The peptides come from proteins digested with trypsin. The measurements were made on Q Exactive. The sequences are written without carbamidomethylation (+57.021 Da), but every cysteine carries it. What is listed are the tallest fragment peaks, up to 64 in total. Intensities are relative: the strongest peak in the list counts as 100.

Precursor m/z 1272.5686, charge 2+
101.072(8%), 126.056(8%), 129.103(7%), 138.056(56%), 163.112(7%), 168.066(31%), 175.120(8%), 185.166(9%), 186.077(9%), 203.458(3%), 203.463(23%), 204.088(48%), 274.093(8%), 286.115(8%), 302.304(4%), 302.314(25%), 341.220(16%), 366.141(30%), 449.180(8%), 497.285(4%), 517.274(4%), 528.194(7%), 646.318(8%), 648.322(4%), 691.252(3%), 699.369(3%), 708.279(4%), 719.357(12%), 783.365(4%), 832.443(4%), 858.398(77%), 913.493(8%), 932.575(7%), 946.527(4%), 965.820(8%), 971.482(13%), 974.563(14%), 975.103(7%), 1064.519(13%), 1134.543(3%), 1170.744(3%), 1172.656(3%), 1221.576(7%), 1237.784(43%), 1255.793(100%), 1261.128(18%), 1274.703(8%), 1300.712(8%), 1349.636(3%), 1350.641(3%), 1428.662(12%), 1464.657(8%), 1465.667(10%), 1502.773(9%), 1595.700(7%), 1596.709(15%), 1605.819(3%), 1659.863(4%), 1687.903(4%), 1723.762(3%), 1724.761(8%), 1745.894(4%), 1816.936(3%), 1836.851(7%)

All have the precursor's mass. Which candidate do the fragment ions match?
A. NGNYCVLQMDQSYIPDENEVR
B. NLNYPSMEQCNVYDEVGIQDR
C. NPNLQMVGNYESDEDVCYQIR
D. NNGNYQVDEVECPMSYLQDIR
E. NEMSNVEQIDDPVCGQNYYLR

A fits best. Matched b and y ions: 15 for A, 3 for B, 1 for C, 2 for D and 1 for E.

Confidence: secure
Peak assignments: imm. Q at 101.072, y1 at 175.120, b3 at 286.115, int(VLQ) at 341.220, b4 at 449.180, y4 at 517.274, y5 at 646.318, b6-NH3 at 691.252, b6 at 708.279, y7 at 858.398, y8 at 971.482, y9 at 1134.543, y10 at 1221.576, y11 at 1349.636, y11 isotope at 1350.641, y12 at 1464.657, y12 isotope at 1465.667, y13 at 1595.700, y14 at 1723.762, y15 at 1836.851